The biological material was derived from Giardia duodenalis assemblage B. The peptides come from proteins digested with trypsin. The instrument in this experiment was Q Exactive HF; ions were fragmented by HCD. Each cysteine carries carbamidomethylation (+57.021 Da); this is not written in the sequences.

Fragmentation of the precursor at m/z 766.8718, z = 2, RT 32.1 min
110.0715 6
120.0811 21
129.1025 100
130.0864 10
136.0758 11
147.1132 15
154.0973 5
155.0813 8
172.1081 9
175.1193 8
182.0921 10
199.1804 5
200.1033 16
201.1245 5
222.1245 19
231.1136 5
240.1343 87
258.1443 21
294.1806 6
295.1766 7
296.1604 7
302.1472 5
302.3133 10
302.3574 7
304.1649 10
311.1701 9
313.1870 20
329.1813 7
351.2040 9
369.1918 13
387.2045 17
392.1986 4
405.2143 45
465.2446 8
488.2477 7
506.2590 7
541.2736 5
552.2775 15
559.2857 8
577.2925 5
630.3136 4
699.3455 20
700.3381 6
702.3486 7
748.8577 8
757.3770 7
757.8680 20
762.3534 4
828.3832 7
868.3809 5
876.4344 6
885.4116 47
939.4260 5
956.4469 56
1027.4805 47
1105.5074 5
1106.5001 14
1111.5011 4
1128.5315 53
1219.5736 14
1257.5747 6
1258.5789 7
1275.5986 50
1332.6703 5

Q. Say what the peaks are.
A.
m/z 147.1132: y1
m/z 294.1806: y2
m/z 351.2040: y3
m/z 465.2446: y4
m/z 552.2775: y5
m/z 699.3455: y6
m/z 828.3832: y7
m/z 885.4116: y8
m/z 956.4469: y9
m/z 1027.4805: y10
m/z 1128.5315: y11
m/z 1275.5986: y12
m/z 702.3486: y13 2+
m/z 258.1443: b2
m/z 405.2143: b3
m/z 506.2590: b4
m/z 577.2925: b5
m/z 129.1025: y1-H2O
m/z 130.0864: y1-NH3
m/z 868.3809: y8-NH3
m/z 939.4260: y9-NH3
m/z 1111.5011: y11-NH3
m/z 1257.5747: y12-H2O
m/z 1258.5789: y12-NH3
m/z 240.1343: b2-H2O
m/z 387.2045: b3-H2O
m/z 488.2477: b4-H2O
m/z 559.2857: b5-H2O
m/z 630.3136: b6-H2O
m/z 757.8680: precursor-H2O 2+
m/z 200.1033: AAG internal
m/z 120.0811: imm(F)

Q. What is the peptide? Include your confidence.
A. EKFTAAGEFSNGFK, 99%

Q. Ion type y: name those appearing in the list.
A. y1, y2, y3, y4, y5, y6, y7, y8, y9, y10, y11, y12 and y13.

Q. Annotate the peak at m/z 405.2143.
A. The annotation at m/z 405.2143 is b3, which stands for the first 3 residues (EKF), charge 1+.

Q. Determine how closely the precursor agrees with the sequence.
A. Computed m/z 766.8726, giving -1.1 ppm error.

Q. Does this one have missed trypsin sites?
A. After K2; 1 in total.